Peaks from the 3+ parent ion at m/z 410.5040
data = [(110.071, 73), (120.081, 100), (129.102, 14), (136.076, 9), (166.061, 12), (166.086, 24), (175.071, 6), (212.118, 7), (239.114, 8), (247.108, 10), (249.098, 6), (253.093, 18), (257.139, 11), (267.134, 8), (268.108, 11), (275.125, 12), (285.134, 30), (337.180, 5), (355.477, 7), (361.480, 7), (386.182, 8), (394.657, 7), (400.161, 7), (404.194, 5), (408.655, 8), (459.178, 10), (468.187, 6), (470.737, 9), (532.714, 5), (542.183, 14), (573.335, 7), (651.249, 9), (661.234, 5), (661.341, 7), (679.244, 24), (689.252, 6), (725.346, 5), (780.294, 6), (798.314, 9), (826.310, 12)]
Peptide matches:
* FHDSSDHHTF [99%]
Mods: none
Elemental formula: C54H68N16O18
Explained intensity: 64%
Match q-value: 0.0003
Source protein: Reticulocalbin-1 (RCN1, Q15293)
Protein positions: 155-164
Neutral mass: 1228.490 Da
Order not fixed by the main ion series: S4-D6
Assignments: 166.086 y1+; 267.134 y2+; 404.194 y3+; 361.480 y9+++; 285.134 b2+; 400.161 b3+; 689.252 b6+; 826.310 b7+; 532.714 b9++; 386.182 y3-H2O+; 257.139 a2+; 798.314 a7+; 175.071 int. SS; 239.114 int. HT; 253.093 int. HD; 275.125 int. HH; 110.071 imm(H); 120.081 imm(F)

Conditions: In terms of species, the sample is from Homo sapiens. Experimental condition: extract: HLA-I bound peptides (immunoprecipitation). The peptides were not produced by a protease digestion step. Fragmentation by HCD; spectra measured on Orbitrap Fusion Lumos.